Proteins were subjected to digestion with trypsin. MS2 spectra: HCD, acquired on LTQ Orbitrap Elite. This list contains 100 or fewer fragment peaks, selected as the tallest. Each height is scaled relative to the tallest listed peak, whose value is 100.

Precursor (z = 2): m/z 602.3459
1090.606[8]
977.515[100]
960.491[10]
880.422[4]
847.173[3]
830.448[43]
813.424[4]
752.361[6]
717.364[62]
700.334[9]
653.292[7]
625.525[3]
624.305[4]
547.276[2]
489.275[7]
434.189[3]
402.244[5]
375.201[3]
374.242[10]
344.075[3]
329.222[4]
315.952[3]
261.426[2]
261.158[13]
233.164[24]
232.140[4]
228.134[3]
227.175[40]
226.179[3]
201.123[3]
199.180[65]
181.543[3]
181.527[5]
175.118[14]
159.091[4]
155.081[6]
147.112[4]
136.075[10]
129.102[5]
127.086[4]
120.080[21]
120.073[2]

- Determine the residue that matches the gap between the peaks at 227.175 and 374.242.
  Subtraction gives 147.067, which matches the residue mass of phenylalanine (F) (147.068).

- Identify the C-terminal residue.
  R, arginine.

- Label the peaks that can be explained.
  175.118: y1, 402.244: y4, 489.275: y5, 717.364: y7, 830.448: y8, 977.515: y9, 1090.606: y10, 227.175: b2, 374.242: b3, 700.334: y7-NH3, 813.424: y8-NH3, 960.491: y9-NH3, 199.180: a2, 228.134: int(LN), 233.164: int(IF-CO), 261.158: int(IF), 375.201: int(FLN), 120.080: immonium F

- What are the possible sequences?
  IIFLNNSGGLR
Estimated probability: 0.99

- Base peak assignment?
  m/z 977.515 is identified as y9, representing the last 9 residues (FLNNSGGLR), charge 1+.

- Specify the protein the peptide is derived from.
  N-acetylglutamate synthase, mitochondrial (Nags, Q8R4H7), residues 283 to 293.